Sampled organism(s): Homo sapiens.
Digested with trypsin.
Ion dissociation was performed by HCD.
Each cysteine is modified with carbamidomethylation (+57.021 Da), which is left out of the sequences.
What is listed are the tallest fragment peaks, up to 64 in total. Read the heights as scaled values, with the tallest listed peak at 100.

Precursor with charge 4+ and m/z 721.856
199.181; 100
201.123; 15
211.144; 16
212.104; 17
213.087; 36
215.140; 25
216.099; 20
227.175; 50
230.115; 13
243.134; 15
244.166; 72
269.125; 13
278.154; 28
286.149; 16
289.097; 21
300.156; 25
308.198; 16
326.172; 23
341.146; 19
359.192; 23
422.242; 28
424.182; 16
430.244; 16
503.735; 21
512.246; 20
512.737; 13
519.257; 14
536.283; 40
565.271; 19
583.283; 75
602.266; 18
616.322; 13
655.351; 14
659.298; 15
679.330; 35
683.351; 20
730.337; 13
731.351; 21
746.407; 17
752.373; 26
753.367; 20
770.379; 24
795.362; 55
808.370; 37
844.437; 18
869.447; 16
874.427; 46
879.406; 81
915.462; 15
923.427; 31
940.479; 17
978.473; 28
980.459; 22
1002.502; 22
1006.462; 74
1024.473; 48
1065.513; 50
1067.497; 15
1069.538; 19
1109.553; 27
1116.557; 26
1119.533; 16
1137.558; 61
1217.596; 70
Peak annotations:
* 211.14 = int. LP
* 212.10 = int. QT-H2O
* 213.09 = int. PD
* 215.14 = int. TL
* 230.12 = int. QT
* 269.13 = b2-NH3
* 278.15 = y2
* 286.15 = b2
* 289.10 = int. CQ
* 300.16 = int. VAE
* 308.20 = int. LPP
* 341.15 = int. PDQ
* 422.24 = int. PPLN
* 503.74 = b9-H2O++
* 512.25 = b4
* 512.74 = b9++
* 536.28 = int. PPLNN
* 565.27 = b5-H2O
* 583.28 = b5
* 679.33 = y5
* 683.35 = int. PPLNNF
* 795.36 = b7
* 808.37 = y6
* 874.43 = y15++
* 879.41 = y7
* 923.43 = b8
* 978.47 = y8
* 1006.46 = b9-H2O
* 1024.47 = b9
* 1065.51 = y9
* 1109.55 = a10
* 1119.53 = b10-H2O
* 1137.56 = b10
Peptide candidates:
1. ERPEAPDQTLPPLNNFSVAECQLMK, almost certain
PTMs: only the fixed ones
Molecular formula: C124H198N34O41S2
Theoretical neutral mass: 2883.3895 Da
Matched intensity: 58%
From protein: RAC-beta serine/threonine-protein kinase (AKT2, P31751)
Protein's organism: Homo sapiens
Order not fixed by the main ion series: E1-R2, P3-E4, P6-D7, P11-F16, C21-L23, M24-K25